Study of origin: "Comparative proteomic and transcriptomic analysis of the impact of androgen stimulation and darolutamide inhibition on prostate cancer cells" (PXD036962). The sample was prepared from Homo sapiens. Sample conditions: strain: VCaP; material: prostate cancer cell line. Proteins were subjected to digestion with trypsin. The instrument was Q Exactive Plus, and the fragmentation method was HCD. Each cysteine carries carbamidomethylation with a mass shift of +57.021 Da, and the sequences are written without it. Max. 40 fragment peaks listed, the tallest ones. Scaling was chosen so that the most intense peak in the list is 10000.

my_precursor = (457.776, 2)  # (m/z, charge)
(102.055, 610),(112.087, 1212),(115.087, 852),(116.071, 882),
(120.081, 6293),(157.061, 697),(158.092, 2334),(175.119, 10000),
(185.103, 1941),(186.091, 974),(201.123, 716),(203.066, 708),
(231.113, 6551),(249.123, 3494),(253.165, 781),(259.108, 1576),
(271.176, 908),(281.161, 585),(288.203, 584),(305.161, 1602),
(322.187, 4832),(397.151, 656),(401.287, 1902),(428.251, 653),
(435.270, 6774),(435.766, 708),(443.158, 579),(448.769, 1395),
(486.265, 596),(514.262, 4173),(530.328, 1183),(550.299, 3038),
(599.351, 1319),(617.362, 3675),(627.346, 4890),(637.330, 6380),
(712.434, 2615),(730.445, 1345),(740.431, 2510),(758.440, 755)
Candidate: [Formyl]-RLSELLR (good, 90%)
PTMs: formylation on the N-terminus
Molecular formula: C39H71N13O12
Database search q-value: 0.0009
Observed mass: 913.537 Da
Annotation: 102.055 [E immonium]; 112.087 [R-17 immonium]; 158.092 [y1-17]; 175.119 [y1]; 185.103 [b1]; 201.123 [int LS]; 249.123 [b4-17^2]; 271.176 [y2-17]; 281.161 [b2-17]; 288.203 [y2]; 401.287 [y3]; 448.769 [prec-18^2]; 486.265 [a4]; 514.262 [b4]; 530.328 [y4]; 599.351 [y5-18]; 617.362 [y5]; 627.346 [b5]; 712.434 [y6-18]; 730.445 [y6]; 740.431 [b6]